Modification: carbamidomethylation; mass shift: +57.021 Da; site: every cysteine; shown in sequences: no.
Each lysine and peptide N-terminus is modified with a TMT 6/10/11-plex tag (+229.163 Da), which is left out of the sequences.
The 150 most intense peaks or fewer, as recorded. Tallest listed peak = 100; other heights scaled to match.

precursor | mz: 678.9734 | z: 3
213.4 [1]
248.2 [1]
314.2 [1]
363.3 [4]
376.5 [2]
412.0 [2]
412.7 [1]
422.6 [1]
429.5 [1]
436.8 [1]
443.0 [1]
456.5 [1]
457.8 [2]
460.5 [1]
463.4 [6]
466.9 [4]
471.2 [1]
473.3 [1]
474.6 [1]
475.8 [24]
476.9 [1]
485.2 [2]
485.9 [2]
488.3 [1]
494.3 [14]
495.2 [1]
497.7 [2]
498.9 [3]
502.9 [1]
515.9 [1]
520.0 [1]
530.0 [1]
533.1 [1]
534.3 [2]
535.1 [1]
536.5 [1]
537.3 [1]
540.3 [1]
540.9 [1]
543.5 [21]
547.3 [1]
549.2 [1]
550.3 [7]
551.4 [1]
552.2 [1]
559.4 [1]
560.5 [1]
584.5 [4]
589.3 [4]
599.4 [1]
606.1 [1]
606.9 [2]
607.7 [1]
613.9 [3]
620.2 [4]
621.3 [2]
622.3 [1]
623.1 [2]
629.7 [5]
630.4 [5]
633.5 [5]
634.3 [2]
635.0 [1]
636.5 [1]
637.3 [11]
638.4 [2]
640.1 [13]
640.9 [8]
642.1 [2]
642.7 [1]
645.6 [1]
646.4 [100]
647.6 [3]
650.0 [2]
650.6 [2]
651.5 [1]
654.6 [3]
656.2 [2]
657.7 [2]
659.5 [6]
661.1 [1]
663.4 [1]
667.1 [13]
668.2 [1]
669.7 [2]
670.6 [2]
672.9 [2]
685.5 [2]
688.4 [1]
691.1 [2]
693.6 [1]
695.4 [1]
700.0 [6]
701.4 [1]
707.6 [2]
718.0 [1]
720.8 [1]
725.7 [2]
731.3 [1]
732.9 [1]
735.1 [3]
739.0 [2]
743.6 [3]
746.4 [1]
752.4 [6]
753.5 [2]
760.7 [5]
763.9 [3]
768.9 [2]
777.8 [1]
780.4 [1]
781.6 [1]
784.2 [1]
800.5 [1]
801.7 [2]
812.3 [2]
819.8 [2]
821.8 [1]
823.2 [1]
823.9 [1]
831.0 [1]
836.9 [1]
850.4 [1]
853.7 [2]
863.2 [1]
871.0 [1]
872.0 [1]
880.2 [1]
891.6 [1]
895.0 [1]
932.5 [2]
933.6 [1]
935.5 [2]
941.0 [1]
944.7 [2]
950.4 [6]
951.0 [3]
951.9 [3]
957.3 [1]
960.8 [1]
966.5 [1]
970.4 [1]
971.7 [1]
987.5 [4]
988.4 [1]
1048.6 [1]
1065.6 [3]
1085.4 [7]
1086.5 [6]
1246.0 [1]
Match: S(ph)SSHDFDPTDSSSK - leaning; else SSS(ph)HDFDPTDSSSK - doubtful; else SS(ph)SHDFDPTDSSSK - doubtful
Source protein: Rho guanine nucleotide exchange factor 12 (Arhgef12, Q8R4H2); Residues: 39-52; Precursor neutral mass: 2033.898 Da
Fragment matches for the first candidate: b(5)-H3PO4 2+ (363.3) | y(2) (463.4) | y(7) 2+ (475.8) | b(7)-H3PO4 2+ (494.3) | b(7) 2+ (543.5) | y(3) (550.3) | y(3) isotope (551.4) | y(9) 2+ (606.9) | y(4) (637.3) | y(4) isotope (638.4) | prec-H3PO4 3+ (646.4) | y(5) (752.4) | y(5) isotope (753.5) | y(13) 2+ (819.8) | y(7) (950.4) | y(8) (1065.6) | b(7) (1085.4) | b(7) isotope (1086.5)

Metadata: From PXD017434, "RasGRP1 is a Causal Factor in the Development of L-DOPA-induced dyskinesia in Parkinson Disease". Origin (species): Mus musculus. Sample details: material: striatum; treatment: L-DOPA; extract: phosphopeptide enrichment (Fe-NTA). The peptides come from proteins digested with trypsin. Instrument: Orbitrap Fusion, CID. Fragment masses are of low resolution, good to about 0.5 m/z.